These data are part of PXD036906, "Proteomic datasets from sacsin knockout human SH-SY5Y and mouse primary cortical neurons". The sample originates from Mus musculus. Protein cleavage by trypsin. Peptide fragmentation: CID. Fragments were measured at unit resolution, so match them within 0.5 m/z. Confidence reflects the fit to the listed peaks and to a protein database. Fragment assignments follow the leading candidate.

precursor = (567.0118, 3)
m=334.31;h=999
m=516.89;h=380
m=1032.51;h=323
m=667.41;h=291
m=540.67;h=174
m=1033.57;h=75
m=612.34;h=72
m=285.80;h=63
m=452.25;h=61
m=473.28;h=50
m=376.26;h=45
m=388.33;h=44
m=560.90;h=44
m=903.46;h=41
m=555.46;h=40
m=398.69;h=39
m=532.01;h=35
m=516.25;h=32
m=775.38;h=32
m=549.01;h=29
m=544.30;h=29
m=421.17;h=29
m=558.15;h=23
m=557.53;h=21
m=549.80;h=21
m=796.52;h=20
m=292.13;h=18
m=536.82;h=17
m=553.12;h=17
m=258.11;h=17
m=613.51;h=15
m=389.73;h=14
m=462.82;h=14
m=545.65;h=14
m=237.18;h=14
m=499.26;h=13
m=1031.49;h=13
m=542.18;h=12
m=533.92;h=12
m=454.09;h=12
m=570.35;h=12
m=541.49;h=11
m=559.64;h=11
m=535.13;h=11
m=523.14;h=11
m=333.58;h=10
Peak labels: 376.26 is y1, 473.28 is y2, 285.80 is y3^2, 667.41 is y4, 334.31 is y4^2, 796.52 is y5, 398.69 is y5^2, 544.30 is y7^2, 612.34 is b4, 775.38 is b5, 388.33 is b5^2, 903.46 is b6, 452.25 is b6^2, 1032.51 is b7, 516.89 is b7^2, 560.90 is prec-18^3, 613.51 is b4 13C, 1033.57 is b7 13C
Likeliest peptide: [TMT6plex]-AVVIYQEPPPK[TMT6plex], probability 99%
Modified residues: a TMT 6/10/11-plex tag on the N-terminus and a TMT 6/10/11-plex tag on K11
Chemical formula: C75[13C]8H133N15[15N]2O20
Intensity explained: 80%
Backbone bonds with an ion: 7 of 10
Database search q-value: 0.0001
Source protein: Long-chain-fatty-acid--CoA ligase ACSBG1 (Acsbg1, Q99PU5)
Protein positions: 228-238
Species: Mus musculus
Measured neutral mass: 1698.014 Da